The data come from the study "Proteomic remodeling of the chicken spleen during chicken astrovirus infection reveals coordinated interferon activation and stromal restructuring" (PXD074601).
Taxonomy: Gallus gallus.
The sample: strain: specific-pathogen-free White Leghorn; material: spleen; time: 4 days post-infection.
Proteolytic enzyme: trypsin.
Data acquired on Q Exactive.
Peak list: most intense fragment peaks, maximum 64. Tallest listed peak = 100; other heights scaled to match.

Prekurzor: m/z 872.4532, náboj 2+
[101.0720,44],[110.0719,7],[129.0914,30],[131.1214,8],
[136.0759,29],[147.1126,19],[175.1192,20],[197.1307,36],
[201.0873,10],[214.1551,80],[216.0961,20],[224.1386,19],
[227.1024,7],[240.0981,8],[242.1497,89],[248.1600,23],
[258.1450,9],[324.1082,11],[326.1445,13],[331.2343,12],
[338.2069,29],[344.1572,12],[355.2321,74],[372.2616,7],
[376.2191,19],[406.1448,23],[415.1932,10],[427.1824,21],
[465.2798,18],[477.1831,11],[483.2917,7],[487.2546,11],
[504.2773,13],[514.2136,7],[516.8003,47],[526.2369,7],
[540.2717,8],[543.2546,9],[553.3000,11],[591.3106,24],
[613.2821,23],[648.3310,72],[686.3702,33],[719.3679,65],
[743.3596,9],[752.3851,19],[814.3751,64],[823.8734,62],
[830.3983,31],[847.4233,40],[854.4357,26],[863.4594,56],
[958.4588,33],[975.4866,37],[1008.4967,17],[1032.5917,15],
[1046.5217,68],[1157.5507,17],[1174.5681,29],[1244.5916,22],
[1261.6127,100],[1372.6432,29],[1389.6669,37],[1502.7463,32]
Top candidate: QLLQSQAQQAGSQQTK
Chance of being right: 0.99
Modifications: none | Protein: Septin 11 (SEPTIN11, A0A8V0XBE4) | Species: Gallus gallus | Neutral mass: 1742.892 Da | Specificity: one end was not made by the enzyme | Order not fixed by the main ion series: Q1-L2, S5-Q6
Fragment assignments: y1 147.1126, y2 248.1600, y3 376.2191, y4 504.2773, y5 591.3106, y6 648.3310, y7 719.3679, y8 847.4233, y9 975.4866, y10 1046.5217, y12 1261.6127, y13 1389.6669, y14 1502.7463, b2 242.1497, b3 355.2321, b4 483.2917, y4-NH3 487.2546, y8-NH3 830.3983, y9-NH3 958.4588, y11-NH3 1157.5507, y12-NH3 1244.5916, y13-NH3 1372.6432, b2-H2O 224.1386, b3-NH3 338.2069, b4-H2O 465.2798, b5-NH3 553.3000, a1 101.0720, a2 214.1551, QS internal 216.0961, QSQ-H2O internal 326.1445, QSQ internal 344.1572, QSQA internal 415.1932